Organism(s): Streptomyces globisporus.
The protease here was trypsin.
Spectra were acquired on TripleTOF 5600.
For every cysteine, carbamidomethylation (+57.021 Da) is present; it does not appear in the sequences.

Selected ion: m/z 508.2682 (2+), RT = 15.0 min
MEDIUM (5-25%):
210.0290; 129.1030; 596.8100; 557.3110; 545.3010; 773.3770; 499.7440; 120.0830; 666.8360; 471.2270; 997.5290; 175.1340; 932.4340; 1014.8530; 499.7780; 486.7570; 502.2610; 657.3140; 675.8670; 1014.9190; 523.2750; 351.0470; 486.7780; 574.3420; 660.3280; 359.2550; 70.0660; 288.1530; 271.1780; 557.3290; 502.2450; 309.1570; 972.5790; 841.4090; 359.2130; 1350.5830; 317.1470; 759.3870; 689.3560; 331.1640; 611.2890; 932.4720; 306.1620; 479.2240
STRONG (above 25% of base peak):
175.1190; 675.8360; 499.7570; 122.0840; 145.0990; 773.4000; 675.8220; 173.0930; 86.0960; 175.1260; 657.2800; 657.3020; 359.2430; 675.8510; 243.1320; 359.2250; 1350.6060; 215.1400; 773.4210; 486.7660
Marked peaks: 175.1190 (y1), 359.2430 (y3), 545.3010 (y5), 660.3280 (y6), 759.3870 (y7), 471.2270 (b4), 657.3020 (b6), 841.4090 (b8), 271.1780 (y2-NH3), 499.7570 (precursor-NH3++), 86.0960 (imm(L/I))
Proposed peptides:
  [+43.0058]-GRVDADALR, moderate, 70%
Observed mass: 1014.522 Da